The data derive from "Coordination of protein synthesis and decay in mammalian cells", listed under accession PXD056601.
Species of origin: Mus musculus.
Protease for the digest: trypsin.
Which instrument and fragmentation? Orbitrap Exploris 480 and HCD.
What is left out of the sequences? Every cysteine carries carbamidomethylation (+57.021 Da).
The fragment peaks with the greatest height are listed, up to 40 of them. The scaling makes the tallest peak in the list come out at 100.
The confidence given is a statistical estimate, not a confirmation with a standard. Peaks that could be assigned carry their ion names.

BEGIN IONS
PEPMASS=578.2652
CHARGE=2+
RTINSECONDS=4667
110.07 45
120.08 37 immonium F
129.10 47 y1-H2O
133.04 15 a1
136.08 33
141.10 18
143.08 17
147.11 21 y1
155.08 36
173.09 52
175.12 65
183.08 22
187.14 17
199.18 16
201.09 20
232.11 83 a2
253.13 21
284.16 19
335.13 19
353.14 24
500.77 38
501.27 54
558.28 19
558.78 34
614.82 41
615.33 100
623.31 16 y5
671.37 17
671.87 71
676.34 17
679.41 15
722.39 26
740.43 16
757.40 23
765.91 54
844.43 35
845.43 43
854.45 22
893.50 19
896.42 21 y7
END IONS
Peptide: CVSWSQFNK
Confidence: 90%
Mods: only the fixed ones
Formula: C51H74N14O15S
Observed mass: 1154.516 Da